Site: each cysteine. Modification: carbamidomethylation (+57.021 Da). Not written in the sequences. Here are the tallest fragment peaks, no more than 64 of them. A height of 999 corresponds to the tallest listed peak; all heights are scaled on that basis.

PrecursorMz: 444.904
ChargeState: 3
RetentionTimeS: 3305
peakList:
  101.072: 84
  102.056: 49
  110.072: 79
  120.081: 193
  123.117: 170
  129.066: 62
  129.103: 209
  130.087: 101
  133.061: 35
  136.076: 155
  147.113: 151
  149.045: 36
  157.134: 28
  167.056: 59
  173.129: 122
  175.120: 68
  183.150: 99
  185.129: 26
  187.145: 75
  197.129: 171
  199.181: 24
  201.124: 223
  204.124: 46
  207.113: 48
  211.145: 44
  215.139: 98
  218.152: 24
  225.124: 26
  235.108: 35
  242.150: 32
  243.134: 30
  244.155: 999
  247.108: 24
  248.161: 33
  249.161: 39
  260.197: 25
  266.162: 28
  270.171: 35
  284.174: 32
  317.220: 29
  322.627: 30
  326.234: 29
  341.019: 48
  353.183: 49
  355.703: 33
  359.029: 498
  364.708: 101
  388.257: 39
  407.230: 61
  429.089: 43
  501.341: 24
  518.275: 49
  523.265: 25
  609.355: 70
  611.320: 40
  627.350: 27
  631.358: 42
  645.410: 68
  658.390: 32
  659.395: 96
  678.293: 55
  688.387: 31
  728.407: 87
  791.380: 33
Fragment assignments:
101.072,Q immonium
102.056,a1
110.072,H immonium
120.081,F immonium
129.103,y1-H2O
130.087,y1-NH3
136.076,Y immonium
147.113,y1
215.139,a2
225.124,b2-H2O
243.134,b2
266.162,y2-H2O
284.174,y2
353.183,b3-H2O
355.703,y6-H2O++
364.708,y6++
518.275,y4
631.358,y5
728.407,y6
Leading candidate: EIQYAPLSFHK
Certainty: near certain
Lower-ranked matches: none
Modified residues: none | Elemental formula: C63H93N15O17 | Calculated monoisotopic mass: 1331.6874 Da | Cleavages seen: 6 of 10 | From protein: Sialic acid-binding Ig-like lectin 7 (SIGLEC7, Q9Y286) | Precursor neutral mass: 1331.690 Da | Order taken from the database: E1-I2, Q3-A5, S8-F9

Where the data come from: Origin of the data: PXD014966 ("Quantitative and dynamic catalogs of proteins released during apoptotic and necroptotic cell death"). The sample was prepared from Homo sapiens. Recorded for this sample: time: 1 h; method: label-free. Digestion enzyme: trypsin. MS/MS fragmentation: HCD.